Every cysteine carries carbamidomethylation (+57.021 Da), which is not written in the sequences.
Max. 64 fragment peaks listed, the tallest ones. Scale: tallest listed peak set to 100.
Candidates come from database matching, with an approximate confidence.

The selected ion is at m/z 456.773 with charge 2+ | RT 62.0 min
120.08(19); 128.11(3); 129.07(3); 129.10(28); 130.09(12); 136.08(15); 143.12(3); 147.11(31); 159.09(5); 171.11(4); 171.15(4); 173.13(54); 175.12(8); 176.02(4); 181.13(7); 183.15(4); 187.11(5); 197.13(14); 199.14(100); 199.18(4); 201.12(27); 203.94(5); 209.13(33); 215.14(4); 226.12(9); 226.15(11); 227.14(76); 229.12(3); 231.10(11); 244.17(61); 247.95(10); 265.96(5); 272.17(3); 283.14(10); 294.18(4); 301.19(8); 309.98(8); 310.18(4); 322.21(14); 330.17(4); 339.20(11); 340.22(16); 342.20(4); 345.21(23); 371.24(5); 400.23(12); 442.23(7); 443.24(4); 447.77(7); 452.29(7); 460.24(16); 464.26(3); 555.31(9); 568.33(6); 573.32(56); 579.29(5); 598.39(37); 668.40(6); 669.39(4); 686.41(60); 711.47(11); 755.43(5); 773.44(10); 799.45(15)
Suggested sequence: [+26.0157]-LSIIDTPK
Estimated confidence: fairly high, 85%
Alternative assignments: something unlisted - very low, 15%
Bond coverage: 7 of 7
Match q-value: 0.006
Stretches of unproven order: none
Annotation: 129.10 y1-H2O, 130.09 y1-NH3, 147.11 y1, 173.13 internal SI-CO, 199.14 a2, 201.12 internal SI, 209.13 b2-H2O, 226.15 y2-H2O, 227.14 b2, 229.12 internal ID, 244.17 y2, 322.21 b3-H2O, 330.17 internal IDT, 340.22 b3, 342.20 internal IID, 345.21 y3, 442.23 y4-H2O, 447.77 precursor-H2O++, 460.24 y4, 555.31 y5-H2O, 568.33 b5, 573.32 y5, 668.40 y6-H2O, 686.41 y6, 755.43 y7-H2O, 773.44 y7

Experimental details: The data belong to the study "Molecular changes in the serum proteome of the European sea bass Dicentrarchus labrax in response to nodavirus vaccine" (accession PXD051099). The sample was obtained from Dicentrarchus labrax. Experimental condition: material: blood serum. Cleaved with trypsin. Acquisition was done on Orbitrap Exploris 480.